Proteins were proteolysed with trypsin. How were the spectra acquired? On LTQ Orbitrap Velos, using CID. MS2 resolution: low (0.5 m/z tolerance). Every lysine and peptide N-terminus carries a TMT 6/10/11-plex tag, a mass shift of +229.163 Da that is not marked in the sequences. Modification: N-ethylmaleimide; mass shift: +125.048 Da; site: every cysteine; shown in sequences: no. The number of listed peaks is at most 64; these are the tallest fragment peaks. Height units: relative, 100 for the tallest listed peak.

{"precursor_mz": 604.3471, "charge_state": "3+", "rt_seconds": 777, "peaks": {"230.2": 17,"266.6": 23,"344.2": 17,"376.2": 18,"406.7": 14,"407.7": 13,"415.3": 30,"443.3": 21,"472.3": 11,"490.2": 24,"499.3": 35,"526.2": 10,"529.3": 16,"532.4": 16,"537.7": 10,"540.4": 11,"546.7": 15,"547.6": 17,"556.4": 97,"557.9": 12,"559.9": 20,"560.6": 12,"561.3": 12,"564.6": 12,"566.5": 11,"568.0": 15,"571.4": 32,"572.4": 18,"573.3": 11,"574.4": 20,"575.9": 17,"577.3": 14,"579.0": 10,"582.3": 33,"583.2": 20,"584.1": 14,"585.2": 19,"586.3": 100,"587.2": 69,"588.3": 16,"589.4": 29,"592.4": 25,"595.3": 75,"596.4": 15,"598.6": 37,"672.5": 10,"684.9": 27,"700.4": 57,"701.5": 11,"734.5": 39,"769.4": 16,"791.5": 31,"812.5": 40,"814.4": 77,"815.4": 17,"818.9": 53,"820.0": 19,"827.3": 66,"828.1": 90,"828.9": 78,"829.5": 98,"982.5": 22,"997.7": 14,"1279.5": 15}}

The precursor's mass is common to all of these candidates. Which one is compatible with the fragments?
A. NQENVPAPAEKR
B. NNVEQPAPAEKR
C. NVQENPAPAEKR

C. b and y ion matches: 13 for A, 12 for B and 17 for C.

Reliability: confident, 99%
Annotated peaks:
344.2	b1
415.3	a2
443.3	b2
499.3	y7^2
532.4	y2
540.4	b8^2
556.4	y8^2
571.4	b3
575.9	b9^2
598.6	p-H2O^3
684.9	y10^2
700.4	b4
701.5	b4 13C
734.5	y11^2
812.5	y5-NH3
814.4	b5
815.4	b5 13C
818.9	b11^2
829.5	y5
982.5	b7
997.7	y7
1279.5	b10